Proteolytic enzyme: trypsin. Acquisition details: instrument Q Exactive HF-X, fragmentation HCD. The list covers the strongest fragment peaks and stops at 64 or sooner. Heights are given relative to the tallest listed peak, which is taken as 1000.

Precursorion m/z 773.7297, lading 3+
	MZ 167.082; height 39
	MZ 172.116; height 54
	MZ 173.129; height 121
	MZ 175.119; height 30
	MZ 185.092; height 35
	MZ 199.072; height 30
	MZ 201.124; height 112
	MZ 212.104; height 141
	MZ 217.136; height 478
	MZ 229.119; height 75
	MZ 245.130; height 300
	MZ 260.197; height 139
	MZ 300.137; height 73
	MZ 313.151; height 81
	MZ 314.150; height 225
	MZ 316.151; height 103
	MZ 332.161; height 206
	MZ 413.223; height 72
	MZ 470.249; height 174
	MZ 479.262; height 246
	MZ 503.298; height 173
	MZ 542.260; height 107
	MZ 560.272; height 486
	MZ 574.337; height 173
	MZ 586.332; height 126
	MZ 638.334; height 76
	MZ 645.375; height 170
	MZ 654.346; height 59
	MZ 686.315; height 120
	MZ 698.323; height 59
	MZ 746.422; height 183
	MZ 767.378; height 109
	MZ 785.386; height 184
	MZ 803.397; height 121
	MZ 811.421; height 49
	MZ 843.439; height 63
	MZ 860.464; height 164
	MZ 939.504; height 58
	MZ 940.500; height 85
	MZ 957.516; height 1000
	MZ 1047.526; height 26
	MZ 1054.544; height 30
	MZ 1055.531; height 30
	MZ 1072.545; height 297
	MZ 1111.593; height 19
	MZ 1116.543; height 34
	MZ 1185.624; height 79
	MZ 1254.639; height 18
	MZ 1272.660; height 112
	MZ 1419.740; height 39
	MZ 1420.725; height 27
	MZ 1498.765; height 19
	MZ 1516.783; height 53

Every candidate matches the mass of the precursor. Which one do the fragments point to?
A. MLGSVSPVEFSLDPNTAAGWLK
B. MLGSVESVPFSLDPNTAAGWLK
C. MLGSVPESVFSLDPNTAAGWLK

Option B: MLGSVESVPFSLDPNTAAGWLK.

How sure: 99%
Labelled peaks: int(SL-CO) = 173.129 | int(SL) = 201.124 | int(PN) = 212.104 | a2 = 217.136 | int(VE) = 229.119 | b2 = 245.130 | y2 = 260.197 | int(PNT) = 313.151 | int(PFS-H2O) = 314.150 | int(SVE) = 316.151 | int(PFS) = 332.161 | b5-H2O = 470.249 | y9++ = 479.262 | y4 = 503.298 | int(PFSLD) = 560.272 | y5 = 574.337 | y6 = 645.375 | b7-H2O = 686.315 | y7 = 746.422 | b8-H2O = 785.386 | b8 = 803.397 | y8-NH3 = 843.439 | y8 = 860.464 | y9-H2O = 939.504 | y9 = 957.516 | b10 = 1047.526 | y10 = 1072.545 | b11-H2O = 1116.543 | y11 = 1185.624 | y12-H2O = 1254.639 | y12 = 1272.660 | y13 = 1419.740 | y14-H2O = 1498.765 | y14 = 1516.783